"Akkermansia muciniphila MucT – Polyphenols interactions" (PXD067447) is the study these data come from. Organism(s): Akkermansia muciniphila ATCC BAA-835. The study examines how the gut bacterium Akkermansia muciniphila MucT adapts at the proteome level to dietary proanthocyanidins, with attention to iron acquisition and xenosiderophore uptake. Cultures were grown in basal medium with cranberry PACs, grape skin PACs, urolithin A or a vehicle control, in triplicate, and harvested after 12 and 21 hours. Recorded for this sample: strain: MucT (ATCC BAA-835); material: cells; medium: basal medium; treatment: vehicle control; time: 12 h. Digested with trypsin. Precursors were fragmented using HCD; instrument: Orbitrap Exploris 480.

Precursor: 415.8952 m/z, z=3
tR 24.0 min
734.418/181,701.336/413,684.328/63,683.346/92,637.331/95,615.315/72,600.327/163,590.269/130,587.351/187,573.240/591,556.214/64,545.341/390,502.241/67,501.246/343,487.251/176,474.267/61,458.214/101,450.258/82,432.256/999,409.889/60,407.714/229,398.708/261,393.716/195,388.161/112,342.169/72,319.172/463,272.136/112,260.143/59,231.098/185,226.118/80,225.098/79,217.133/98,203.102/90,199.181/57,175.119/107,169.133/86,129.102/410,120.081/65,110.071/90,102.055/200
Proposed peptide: RDWDKLLSGR
Confidence: almost certain
Next best: nothing close
Mods: none
Calculated mass: 1244.6626 Da
Error: +1.0 ppm
Matched intensity: 52%
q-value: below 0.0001
Order taken from the database: R1-D2, S8-G9
Assignments: 175.119 y1, 319.172 y3, 432.256 y4, 545.341 y5, 272.136 b2, 458.214 b3, 573.240 b4, 701.336 b5, 407.714 b6++, 556.214 b4-NH3, 342.169 b5-H2O++, 398.708 b6-H2O++, 409.889 precursor-H2O+++